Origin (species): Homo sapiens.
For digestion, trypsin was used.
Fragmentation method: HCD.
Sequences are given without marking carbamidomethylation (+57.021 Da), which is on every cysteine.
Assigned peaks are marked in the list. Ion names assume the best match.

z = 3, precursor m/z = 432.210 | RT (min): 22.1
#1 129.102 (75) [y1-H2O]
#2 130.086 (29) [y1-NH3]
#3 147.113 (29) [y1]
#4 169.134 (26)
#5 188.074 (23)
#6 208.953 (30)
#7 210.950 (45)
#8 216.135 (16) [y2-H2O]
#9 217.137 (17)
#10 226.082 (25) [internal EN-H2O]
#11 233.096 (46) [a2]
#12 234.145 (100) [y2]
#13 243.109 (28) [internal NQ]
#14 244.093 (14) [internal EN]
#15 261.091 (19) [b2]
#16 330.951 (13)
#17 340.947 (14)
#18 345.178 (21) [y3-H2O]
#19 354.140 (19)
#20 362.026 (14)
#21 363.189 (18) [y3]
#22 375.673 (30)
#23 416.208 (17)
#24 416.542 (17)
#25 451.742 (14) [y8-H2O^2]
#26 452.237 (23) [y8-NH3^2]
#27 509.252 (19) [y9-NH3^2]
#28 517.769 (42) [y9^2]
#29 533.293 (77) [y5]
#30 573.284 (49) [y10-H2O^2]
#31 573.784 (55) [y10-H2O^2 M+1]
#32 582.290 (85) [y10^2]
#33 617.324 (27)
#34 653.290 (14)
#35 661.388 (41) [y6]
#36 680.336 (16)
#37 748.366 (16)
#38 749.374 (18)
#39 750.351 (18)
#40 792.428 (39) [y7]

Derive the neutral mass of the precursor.
1293.608 Da, obtained as 3 × (m/z − 1.00728).

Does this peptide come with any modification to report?
No, none to report.

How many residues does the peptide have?
Number of residues: 11.

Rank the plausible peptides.
MENQMKGLESK
ID confidence: confident
Other possibilities: none found

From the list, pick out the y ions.
y1, y2, y3, y5, y6, y7, y9 and y10.

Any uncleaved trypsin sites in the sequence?
Yes: after K6 (1 in all).

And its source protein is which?
Noelin (OLFM1, Q99784), residues 125 to 135.